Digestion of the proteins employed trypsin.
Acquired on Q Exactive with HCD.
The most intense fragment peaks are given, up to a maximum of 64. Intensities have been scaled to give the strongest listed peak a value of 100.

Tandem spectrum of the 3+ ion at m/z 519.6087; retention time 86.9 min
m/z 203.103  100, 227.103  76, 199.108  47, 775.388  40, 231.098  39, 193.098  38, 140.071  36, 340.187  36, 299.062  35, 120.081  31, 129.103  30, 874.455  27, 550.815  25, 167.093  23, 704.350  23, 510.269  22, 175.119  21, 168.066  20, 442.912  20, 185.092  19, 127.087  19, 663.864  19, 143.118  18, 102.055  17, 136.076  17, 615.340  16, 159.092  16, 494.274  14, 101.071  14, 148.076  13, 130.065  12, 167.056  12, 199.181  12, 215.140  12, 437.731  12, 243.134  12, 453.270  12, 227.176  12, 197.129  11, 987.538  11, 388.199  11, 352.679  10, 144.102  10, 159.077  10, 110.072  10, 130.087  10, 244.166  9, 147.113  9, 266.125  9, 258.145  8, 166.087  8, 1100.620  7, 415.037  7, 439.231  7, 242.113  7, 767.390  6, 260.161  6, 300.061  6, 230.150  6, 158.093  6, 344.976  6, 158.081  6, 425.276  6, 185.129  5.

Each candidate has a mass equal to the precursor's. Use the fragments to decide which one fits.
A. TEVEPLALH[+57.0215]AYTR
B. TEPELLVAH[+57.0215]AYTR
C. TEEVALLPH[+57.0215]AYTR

B, peptide TEPELLVAH[+57.0215]AYTR. The number of matched b and y ions is 7 for A, 16 for B and 7 for C.

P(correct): 90%
Explained peaks:
175.119 y1
439.231 y3
510.269 y4
704.350 y5
352.679 y5^2
775.388 y6
388.199 y6^2
874.455 y7
437.731 y7^2
987.538 y8
494.274 y8^2
1100.620 y9
550.815 y9^2
615.340 y10^2
663.864 y11^2
442.912 y11^3
231.098 b2
158.093 y1-17
203.103 a2
340.187 internal-PEL
453.270 internal-PELL
102.055 imm E
110.072 imm H
136.076 imm Y